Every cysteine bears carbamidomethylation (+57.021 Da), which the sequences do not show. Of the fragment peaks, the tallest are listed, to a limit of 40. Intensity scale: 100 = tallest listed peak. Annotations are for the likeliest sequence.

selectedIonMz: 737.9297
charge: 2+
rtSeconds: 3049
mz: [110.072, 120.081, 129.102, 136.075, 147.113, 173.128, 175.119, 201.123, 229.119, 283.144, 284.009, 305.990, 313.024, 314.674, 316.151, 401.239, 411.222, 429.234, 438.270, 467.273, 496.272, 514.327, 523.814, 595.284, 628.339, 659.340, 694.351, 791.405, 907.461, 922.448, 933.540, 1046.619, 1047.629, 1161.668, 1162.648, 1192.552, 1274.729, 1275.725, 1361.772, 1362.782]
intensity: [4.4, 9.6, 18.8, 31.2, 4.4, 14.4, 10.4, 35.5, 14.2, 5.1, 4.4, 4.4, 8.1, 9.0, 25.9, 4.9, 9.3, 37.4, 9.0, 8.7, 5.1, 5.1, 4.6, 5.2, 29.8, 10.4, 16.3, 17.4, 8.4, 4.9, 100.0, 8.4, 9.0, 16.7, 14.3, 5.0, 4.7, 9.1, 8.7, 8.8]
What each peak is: y1 at 147.113, y3 at 438.270, y8 at 933.540, y8 2+ at 467.273, y9 at 1046.619, y9 2+ at 523.814, y11 at 1274.729, y12 at 1361.772, b2 at 201.123, b4 at 429.234, y1-H2O at 129.102, b4-H2O at 411.222, a2 at 173.128, a4 at 401.239, LD internal at 229.119, SLD internal at 316.151, PVAEV internal at 496.272, PVAEVY internal at 659.340, imm Y at 136.075, y9 13C at 1047.629, y12 13C at 1362.782
Potential peptides:
* ISLDLPVAEVYKK (confidence 99%)
Modified residues: none | Chemical formula: C69H115N15O20 | Bond coverage: 6 of 12 | Source protein: E3 ubiquitin-protein ligase UBR4 (UBR4, Q5T4S7) | Protein positions: 4415-4427 | Species: Homo sapiens

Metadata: organism=Homo sapiens. Peptide fragmentation: HCD.